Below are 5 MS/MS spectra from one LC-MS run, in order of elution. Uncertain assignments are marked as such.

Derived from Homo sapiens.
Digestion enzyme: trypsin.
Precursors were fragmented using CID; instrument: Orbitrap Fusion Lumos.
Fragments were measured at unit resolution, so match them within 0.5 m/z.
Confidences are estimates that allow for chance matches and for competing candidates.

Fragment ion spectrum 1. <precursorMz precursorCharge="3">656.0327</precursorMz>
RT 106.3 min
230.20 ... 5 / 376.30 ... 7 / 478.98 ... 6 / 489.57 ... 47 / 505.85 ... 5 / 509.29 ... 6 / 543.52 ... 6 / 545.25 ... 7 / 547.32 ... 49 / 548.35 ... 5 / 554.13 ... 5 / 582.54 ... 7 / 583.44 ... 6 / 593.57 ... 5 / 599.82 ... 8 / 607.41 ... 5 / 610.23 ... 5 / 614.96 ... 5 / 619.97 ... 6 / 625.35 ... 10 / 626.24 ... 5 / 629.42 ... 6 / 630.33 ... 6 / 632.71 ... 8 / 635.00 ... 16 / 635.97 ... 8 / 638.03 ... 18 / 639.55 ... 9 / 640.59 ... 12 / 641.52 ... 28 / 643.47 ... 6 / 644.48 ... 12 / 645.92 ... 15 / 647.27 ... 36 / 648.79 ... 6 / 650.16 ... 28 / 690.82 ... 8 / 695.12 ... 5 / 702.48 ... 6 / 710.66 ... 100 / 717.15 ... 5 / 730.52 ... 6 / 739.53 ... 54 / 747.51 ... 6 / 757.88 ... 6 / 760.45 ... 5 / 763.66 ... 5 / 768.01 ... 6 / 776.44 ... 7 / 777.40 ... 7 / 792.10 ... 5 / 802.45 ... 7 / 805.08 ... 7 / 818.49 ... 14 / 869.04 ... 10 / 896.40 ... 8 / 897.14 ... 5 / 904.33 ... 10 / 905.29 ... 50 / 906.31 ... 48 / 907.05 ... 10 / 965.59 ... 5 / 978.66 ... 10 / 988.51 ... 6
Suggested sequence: (tmt)-TTDLSIQPPSADLK(tmt) with a sodium ion in place of a proton (+21.982 Da) (unlocalised)
Match probability: 90%
What each peak is:
230.20 ... 5 "?" / 376.30 ... 7 "y1" / 478.98 ... 6 "?" / 489.57 ... 47 "y2" / 505.85 ... 5 "?" / 509.29 ... 6 "?" / 543.52 ... 6 "?" / 545.25 ... 7 "?" / 547.32 ... 49 "b3" / 548.35 ... 5 "b3 isotope" / 554.13 ... 5 "y8^2+" / 582.54 ... 7 "?" / 583.44 ... 6 "?" / 593.57 ... 5 "?" / 599.82 ... 8 "?" / 607.41 ... 5 "?" / 610.23 ... 5 "?" / 614.96 ... 5 "?" / 619.97 ... 6 "?" / 625.35 ... 10 "?" / 626.24 ... 5 "?" / 629.42 ... 6 "?" / 630.33 ... 6 "?" / 632.71 ... 8 "?" / 635.00 ... 16 "?" / 635.97 ... 8 "?" / 638.03 ... 18 "?" / 639.55 ... 9 "?" / 640.59 ... 12 "?" / 641.52 ... 28 "?" / 643.47 ... 6 "?" / 644.48 ... 12 "?" / 645.92 ... 15 "?" / 647.27 ... 36 "?" / 648.79 ... 6 "?" / 650.16 ... 28 "precursor-18^3+" / 690.82 ... 8 "?" / 695.12 ... 5 "?" / 702.48 ... 6 "?" / 710.66 ... 100 "y11^2+" / 717.15 ... 5 "?" / 730.52 ... 6 "?" / 739.53 ... 54 "b12^2+" / 747.51 ... 6 "b5" / 757.88 ... 6 "?" / 760.45 ... 5 "?" / 763.66 ... 5 "?" / 768.01 ... 6 "y12^2+" / 776.44 ... 7 "?" / 777.40 ... 7 "?" / 792.10 ... 5 "?" / 802.45 ... 7 "?" / 805.08 ... 7 "?" / 818.49 ... 14 "y13^2+" / 869.04 ... 10 "?" / 896.40 ... 8 "?" / 897.14 ... 5 "?" / 904.33 ... 10 "?" / 905.29 ... 50 "?" / 906.31 ... 48 "?" / 907.05 ... 10 "?" / 965.59 ... 5 "?" / 978.66 ... 10 "y7" / 988.51 ... 6 "b7"

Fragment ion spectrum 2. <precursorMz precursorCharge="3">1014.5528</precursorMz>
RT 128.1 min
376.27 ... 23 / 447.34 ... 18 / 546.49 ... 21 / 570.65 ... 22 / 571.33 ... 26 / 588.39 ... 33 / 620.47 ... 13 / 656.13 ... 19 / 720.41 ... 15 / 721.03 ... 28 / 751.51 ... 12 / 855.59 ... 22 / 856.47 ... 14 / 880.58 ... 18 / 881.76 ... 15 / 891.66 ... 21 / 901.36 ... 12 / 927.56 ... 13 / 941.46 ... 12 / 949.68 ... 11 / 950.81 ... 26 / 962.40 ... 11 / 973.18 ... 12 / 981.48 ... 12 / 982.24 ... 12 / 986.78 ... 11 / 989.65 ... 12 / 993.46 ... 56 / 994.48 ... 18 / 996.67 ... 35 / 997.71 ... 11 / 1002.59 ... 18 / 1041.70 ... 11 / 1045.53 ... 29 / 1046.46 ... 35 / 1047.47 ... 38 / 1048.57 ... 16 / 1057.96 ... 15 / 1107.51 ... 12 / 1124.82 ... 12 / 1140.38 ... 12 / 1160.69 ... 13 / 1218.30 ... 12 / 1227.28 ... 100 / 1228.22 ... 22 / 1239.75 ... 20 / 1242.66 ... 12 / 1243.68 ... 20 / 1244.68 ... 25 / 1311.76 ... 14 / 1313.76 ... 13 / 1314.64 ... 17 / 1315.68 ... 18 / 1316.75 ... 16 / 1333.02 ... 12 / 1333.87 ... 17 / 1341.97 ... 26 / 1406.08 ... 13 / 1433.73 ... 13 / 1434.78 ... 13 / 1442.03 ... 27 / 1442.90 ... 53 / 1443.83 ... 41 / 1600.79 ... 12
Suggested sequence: (tmt)-ETQPGGQNVVFVDEGEMIFK(tmt)K(tmt) at M+2
Match probability: 99%
Modifications: a TMT 6/10/11-plex tag on the N-terminus, a TMT 6/10/11-plex tag on K20 and a TMT 6/10/11-plex tag on K21; Formula: C128[13C]12H222N29[15N]3O40S; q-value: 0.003; Order taken from the database: E1-Q3, P4-Q7, F11-D13, G15-E16, F19-K20
What each peak is:
376.27 ... 23 "y1" / 447.34 ... 18 "?" / 546.49 ... 21 "?" / 570.65 ... 22 "?" / 571.33 ... 26 "b3-17" / 588.39 ... 33 "b3" / 620.47 ... 13 "b10^2+" / 656.13 ... 19 "y7^2+" / 720.41 ... 15 "y8^2+" / 721.03 ... 28 "?" / 751.51 ... 12 "?" / 855.59 ... 22 "?" / 856.47 ... 14 "?" / 880.58 ... 18 "y3" / 881.76 ... 15 "?" / 891.66 ... 21 "?" / 901.36 ... 12 "y11^2+" / 927.56 ... 13 "b7" / 941.46 ... 12 "?" / 949.68 ... 11 "b16-18^2+" / 950.81 ... 26 "y12^2+" / 962.40 ... 11 "?" / 973.18 ... 12 "?" / 981.48 ... 12 "?" / 982.24 ... 12 "?" / 986.78 ... 11 "?" / 989.65 ... 12 "?" / 993.46 ... 56 "y4" / 994.48 ... 18 "y4 isotope" / 996.67 ... 35 "?" / 997.71 ... 11 "?" / 1002.59 ... 18 "?" / 1041.70 ... 11 "b8" / 1045.53 ... 29 "?" / 1046.46 ... 35 "?" / 1047.47 ... 38 "?" / 1048.57 ... 16 "?" / 1057.96 ... 15 "?" / 1107.51 ... 12 "?" / 1124.82 ... 12 "y5" / 1140.38 ... 12 "?" / 1160.69 ... 13 "?" / 1218.30 ... 12 "?" / 1227.28 ... 100 "?" / 1228.22 ... 22 "?" / 1239.75 ... 20 "b10" / 1242.66 ... 12 "?" / 1243.68 ... 20 "?" / 1244.68 ... 25 "?" / 1311.76 ... 14 "?" / 1313.76 ... 13 "?" / 1314.64 ... 17 "?" / 1315.68 ... 18 "?" / 1316.75 ... 16 "?" / 1333.02 ... 12 "?" / 1333.87 ... 17 "?" / 1341.97 ... 26 "?" / 1406.08 ... 13 "?" / 1433.73 ... 13 "?" / 1434.78 ... 13 "?" / 1442.03 ... 27 "?" / 1442.90 ... 53 "?" / 1443.83 ... 41 "?" / 1600.79 ... 12 "b13"

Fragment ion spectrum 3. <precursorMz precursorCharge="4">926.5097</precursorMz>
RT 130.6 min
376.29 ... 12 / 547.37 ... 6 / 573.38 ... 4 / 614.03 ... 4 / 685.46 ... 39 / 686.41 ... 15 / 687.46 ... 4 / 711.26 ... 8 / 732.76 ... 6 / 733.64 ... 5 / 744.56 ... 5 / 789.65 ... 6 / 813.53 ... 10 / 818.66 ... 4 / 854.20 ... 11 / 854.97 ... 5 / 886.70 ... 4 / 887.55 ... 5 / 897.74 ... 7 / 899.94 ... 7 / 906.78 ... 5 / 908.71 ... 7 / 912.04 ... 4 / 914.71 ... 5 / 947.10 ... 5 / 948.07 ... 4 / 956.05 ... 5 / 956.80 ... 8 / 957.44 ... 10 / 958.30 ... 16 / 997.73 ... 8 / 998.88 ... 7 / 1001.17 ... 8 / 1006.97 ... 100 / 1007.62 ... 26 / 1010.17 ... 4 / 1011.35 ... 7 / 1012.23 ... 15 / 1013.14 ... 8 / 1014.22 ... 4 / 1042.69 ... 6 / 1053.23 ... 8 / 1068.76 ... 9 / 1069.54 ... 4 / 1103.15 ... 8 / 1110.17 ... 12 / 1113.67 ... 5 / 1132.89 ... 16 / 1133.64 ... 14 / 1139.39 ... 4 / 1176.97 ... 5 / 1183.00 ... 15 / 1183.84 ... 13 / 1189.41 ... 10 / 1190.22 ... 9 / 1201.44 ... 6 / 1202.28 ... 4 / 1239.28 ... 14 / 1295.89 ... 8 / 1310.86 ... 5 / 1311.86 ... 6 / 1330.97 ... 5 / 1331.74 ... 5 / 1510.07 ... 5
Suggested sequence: (tmt)-AMDEMNGK(tmt)EIEGEEIEIVLAK(tmt)PPDK(tmt) at M+1
Match probability: 65%
Close rivals: (tmt)-AMDEMN(deam)GK(tmt)EIEGEEIEIVLAK(tmt)PPDK(tmt) (30%)
Either deamidation, or the instrument picked a heavier isotope.
What each peak is, taking the likeliest candidate:
376.29 ... 12 "y1" / 547.37 ... 6 "b3" / 573.38 ... 4 "?" / 614.03 ... 4 "y7^2+" / 685.46 ... 39 "y4" / 686.41 ... 15 "y4 isotope" / 687.46 ... 4 "?" / 711.26 ... 8 "?" / 732.76 ... 6 "?" / 733.64 ... 5 "?" / 744.56 ... 5 "?" / 789.65 ... 6 "?" / 813.53 ... 10 "?" / 818.66 ... 4 "?" / 854.20 ... 11 "b11^2+" / 854.97 ... 5 "?" / 886.70 ... 4 "?" / 887.55 ... 5 "?" / 897.74 ... 7 "?" / 899.94 ... 7 "?" / 906.78 ... 5 "?" / 908.71 ... 7 "?" / 912.04 ... 4 "?" / 914.71 ... 5 "?" / 947.10 ... 5 "b13^2+" / 948.07 ... 4 "?" / 956.05 ... 5 "?" / 956.80 ... 8 "?" / 957.44 ... 10 "?" / 958.30 ... 16 "?" / 997.73 ... 8 "?" / 998.88 ... 7 "?" / 1001.17 ... 8 "?" / 1006.97 ... 100 "b21^3+" / 1007.62 ... 26 "?" / 1010.17 ... 4 "?" / 1011.35 ... 7 "?" / 1012.23 ... 15 "?" / 1013.14 ... 8 "?" / 1014.22 ... 4 "?" / 1042.69 ... 6 "y5" / 1053.23 ... 8 "?" / 1068.76 ... 9 "?" / 1069.54 ... 4 "?" / 1103.15 ... 8 "?" / 1110.17 ... 12 "?" / 1113.67 ... 5 "y6" / 1132.89 ... 16 "b16^2+" / 1133.64 ... 14 "?" / 1139.39 ... 4 "?" / 1176.97 ... 5 "?" / 1183.00 ... 15 "?" / 1183.84 ... 13 "?" / 1189.41 ... 10 "b17^2+" / 1190.22 ... 9 "?" / 1201.44 ... 6 "?" / 1202.28 ... 4 "?" / 1239.28 ... 14 "?" / 1295.89 ... 8 "?" / 1310.86 ... 5 "?" / 1311.86 ... 6 "?" / 1330.97 ... 5 "b20^2+" / 1331.74 ... 5 "?" / 1510.07 ... 5 "?"

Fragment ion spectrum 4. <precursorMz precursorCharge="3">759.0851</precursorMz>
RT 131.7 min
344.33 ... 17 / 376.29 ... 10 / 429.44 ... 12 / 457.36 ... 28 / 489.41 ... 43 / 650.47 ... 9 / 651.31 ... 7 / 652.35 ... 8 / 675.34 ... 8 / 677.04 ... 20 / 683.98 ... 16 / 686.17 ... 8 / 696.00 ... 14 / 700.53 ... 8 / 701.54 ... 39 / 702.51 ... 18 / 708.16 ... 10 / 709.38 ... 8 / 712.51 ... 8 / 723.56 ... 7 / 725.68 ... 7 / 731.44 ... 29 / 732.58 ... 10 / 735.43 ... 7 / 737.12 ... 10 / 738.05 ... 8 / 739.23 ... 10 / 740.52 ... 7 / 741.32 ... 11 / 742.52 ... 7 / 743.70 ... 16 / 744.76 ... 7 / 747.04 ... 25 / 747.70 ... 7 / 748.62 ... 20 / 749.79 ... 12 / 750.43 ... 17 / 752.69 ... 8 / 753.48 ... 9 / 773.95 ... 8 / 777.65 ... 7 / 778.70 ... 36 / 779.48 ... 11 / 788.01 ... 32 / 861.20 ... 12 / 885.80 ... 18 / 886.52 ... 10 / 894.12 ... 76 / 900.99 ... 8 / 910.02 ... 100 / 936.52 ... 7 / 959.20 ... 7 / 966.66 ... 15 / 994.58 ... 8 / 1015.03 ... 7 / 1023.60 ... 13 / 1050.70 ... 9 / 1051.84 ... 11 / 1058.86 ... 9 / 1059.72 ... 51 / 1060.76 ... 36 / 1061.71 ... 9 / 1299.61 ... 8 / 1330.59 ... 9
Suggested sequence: (tmt)-NLPPEEQMISALPDIK(tmt) + a sodium ion in place of a proton (+21.982 Da) (site open)
Match probability: 90%
What each peak is:
344.33 ... 17 "b1" / 376.29 ... 10 "y1" / 429.44 ... 12 "a2" / 457.36 ... 28 "b2" / 489.41 ... 43 "y2" / 650.47 ... 9 "?" / 651.31 ... 7 "?" / 652.35 ... 8 "b9^2+" / 675.34 ... 8 "?" / 677.04 ... 20 "?" / 683.98 ... 16 "?" / 686.17 ... 8 "?" / 696.00 ... 14 "b10^2+" / 700.53 ... 8 "?" / 701.54 ... 39 "y4" / 702.51 ... 18 "y4 isotope" / 708.16 ... 10 "?" / 709.38 ... 8 "?" / 712.51 ... 8 "?" / 723.56 ... 7 "?" / 725.68 ... 7 "?" / 731.44 ... 29 "b11^2+" / 732.58 ... 10 "?" / 735.43 ... 7 "?" / 737.12 ... 10 "?" / 738.05 ... 8 "?" / 739.23 ... 10 "?" / 740.52 ... 7 "?" / 741.32 ... 11 "?" / 742.52 ... 7 "?" / 743.70 ... 16 "?" / 744.76 ... 7 "?" / 747.04 ... 25 "?" / 747.70 ... 7 "?" / 748.62 ... 20 "y11^2+" / 749.79 ... 12 "?" / 750.43 ... 17 "?" / 752.69 ... 8 "?" / 753.48 ... 9 "precursor-18^3+" / 773.95 ... 8 "?" / 777.65 ... 7 "?" / 778.70 ... 36 "?" / 779.48 ... 11 "?" / 788.01 ... 32 "b12^2+" / 861.20 ... 12 "?" / 885.80 ... 18 "y6" / 886.52 ... 10 "?" / 894.12 ... 76 "b14^2+" / 900.99 ... 8 "?" / 910.02 ... 100 "y14^2+" / 936.52 ... 7 "?" / 959.20 ... 7 "?" / 966.66 ... 15 "y15^2+" / 994.58 ... 8 "?" / 1015.03 ... 7 "?" / 1023.60 ... 13 "?" / 1050.70 ... 9 "?" / 1051.84 ... 11 "?" / 1058.86 ... 9 "?" / 1059.72 ... 51 "b7" / 1060.76 ... 36 "b7 isotope" / 1061.71 ... 9 "?" / 1299.61 ... 8 "?" / 1330.59 ... 9 "?"

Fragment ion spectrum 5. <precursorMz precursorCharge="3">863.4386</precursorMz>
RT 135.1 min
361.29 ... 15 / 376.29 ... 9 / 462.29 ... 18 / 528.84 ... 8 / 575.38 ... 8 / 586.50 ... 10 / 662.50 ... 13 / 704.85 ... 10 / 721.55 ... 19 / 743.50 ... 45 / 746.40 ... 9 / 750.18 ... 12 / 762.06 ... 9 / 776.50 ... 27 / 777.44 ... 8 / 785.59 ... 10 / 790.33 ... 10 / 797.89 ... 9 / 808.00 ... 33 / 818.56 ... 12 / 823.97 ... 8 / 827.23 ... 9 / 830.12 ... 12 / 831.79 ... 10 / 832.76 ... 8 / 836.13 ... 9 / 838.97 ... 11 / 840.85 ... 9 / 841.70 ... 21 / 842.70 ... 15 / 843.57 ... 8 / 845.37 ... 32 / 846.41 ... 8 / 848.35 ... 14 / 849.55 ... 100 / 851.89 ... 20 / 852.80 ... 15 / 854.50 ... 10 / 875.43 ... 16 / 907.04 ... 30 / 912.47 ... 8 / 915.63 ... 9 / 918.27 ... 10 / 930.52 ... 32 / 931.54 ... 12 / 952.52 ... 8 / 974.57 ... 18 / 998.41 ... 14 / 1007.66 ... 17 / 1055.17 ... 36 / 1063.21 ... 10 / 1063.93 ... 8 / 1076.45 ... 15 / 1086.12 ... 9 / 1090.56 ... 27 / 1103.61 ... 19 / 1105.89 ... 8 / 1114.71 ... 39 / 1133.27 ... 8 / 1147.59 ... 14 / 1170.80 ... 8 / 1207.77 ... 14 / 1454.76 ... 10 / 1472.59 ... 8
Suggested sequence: (tmt)-N(deam)GLAC(cam)LAC(cam)GPQLEVVNSITGER
Match probability: 95%
Modifications: a TMT 6/10/11-plex tag on the N-terminus, deamidation on N1, carbamidomethylation on C5 and carbamidomethylation on C8; Formula: C105[13C]4H183N30[15N]O37S2; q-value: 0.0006; Order taken from the database: N1-A4, L6-A7, P10-L12, G20-E21
What each peak is:
361.29 ... 15 "y3" / 376.29 ... 9 "?" / 462.29 ... 18 "y4" / 528.84 ... 8 "?" / 575.38 ... 8 "y5" / 586.50 ... 10 "b4" / 662.50 ... 13 "y6" / 704.85 ... 10 "?" / 721.55 ... 19 "y13^2+" / 743.50 ... 45 "b12^2+" / 746.40 ... 9 "b5" / 750.18 ... 12 "y14^2+" / 762.06 ... 9 "?" / 776.50 ... 27 "y7" / 777.44 ... 8 "y7 isotope" / 785.59 ... 10 "?" / 790.33 ... 10 "?" / 797.89 ... 9 "?" / 808.00 ... 33 "b13^2+" / 818.56 ... 12 "?" / 823.97 ... 8 "?" / 827.23 ... 9 "?" / 830.12 ... 12 "y15^2+" / 831.79 ... 10 "?" / 832.76 ... 8 "?" / 836.13 ... 9 "?" / 838.97 ... 11 "?" / 840.85 ... 9 "?" / 841.70 ... 21 "?" / 842.70 ... 15 "?" / 843.57 ... 8 "?" / 845.37 ... 32 "?" / 846.41 ... 8 "?" / 848.35 ... 14 "?" / 849.55 ... 100 "?" / 851.89 ... 20 "?" / 852.80 ... 15 "?" / 854.50 ... 10 "?" / 875.43 ... 16 "y8" / 907.04 ... 30 "b15^2+" / 912.47 ... 8 "?" / 915.63 ... 9 "?" / 918.27 ... 10 "?" / 930.52 ... 32 "b7" / 931.54 ... 12 "b7 isotope" / 952.52 ... 8 "?" / 974.57 ... 18 "y9" / 998.41 ... 14 "?" / 1007.66 ... 17 "b17^2+" / 1055.17 ... 36 "b18-18^2+" / 1063.21 ... 10 "?" / 1063.93 ... 8 "?" / 1076.45 ... 15 "?" / 1086.12 ... 9 "?" / 1090.56 ... 27 "b8" / 1103.61 ... 19 "y10" / 1105.89 ... 8 "?" / 1114.71 ... 39 "b19^2+" / 1133.27 ... 8 "?" / 1147.59 ... 14 "b9" / 1170.80 ... 8 "?" / 1207.77 ... 14 "b21^2+" / 1454.76 ... 10 "?" / 1472.59 ... 8 "?"